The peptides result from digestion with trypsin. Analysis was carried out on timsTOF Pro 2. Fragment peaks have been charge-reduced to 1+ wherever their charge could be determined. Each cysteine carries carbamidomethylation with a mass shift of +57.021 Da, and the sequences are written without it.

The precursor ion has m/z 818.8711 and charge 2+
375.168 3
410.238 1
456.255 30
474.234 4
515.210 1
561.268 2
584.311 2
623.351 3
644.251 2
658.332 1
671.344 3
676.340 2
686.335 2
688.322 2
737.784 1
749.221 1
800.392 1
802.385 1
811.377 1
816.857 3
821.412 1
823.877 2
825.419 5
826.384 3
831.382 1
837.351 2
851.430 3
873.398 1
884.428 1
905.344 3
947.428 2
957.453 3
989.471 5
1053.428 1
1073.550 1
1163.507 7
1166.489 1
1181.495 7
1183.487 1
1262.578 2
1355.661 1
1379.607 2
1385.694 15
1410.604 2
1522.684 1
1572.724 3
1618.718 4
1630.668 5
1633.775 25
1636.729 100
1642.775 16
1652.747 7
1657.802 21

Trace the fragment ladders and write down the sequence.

Given a precursor m/z of 818.8711 and a charge of 2+, the neutral mass equals 1635.728 Da.

From the C-terminus, the y series, with water plus one proton (19.018) as its origin:
y ion 456.255: +437.237 = residues left unassigned
y ion 584.311: +128.056 = Q
y ion 671.344: +87.033 = S
y ion 800.392: +129.048 = E
y ion 947.428: +147.036 = M(+15.99)
y ion 1163.507: +216.079 = a gap, perhaps D + T, or E + S
y ion 1262.578: +99.071 = V
y ion 1522.684: +260.106 = a gap, perhaps L/I + M(+15.99), or P + Y
Remainder from the last y ion to MH+: 114.05 = perhaps N, or G + G

The b series is read from the N-terminus and starts from a proton (1.007):
b ion 375.168: +374.161 = residues left unassigned
b ion 474.234: +99.066 = V
b ion 561.268: +87.034 = S
b ion 837.351: +276.083 = a gap, perhaps E + M(+15.99)
b ion 1053.428: +216.077 = a gap, perhaps D + T, or E + S
b ion 1181.495: +128.067 = Q
(MH+ - H2O) less the final b ion: 437.23 = residues left unassigned

Between the cleavages of b 561.268 and y 947.428, by the precursor mass: 129.05 = E

These steps get as far as <gap 114.05><gap 260.106>VSEM[+15.9949]ESQ<gap 437.237>, leaving the gaps open.

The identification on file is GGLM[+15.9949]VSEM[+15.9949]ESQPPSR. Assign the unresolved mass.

GG weighs 114.043, for the gap of 114.05.
LM[+15.9949] weighs 260.119, for the gap of 260.106.
PPSR weighs 437.239, for the gap of 437.237.
Its calculated mass is 1635.723 Da, and the precursor gives 1635.728.

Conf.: confident, 99%
Interpreted peaks:
- b4, 375.168
- b5-CH4SO, 410.238
- y4, 456.255
- b5, 474.234
- b6, 561.268
- y5, 584.311
- y6, 671.344
- y7, 800.392
- b8, 837.351
- y8, 947.428
- b10, 1053.428
- y10, 1163.507
- b11, 1181.495
- y11, 1262.578
- y13, 1522.684
- precursor, 1636.729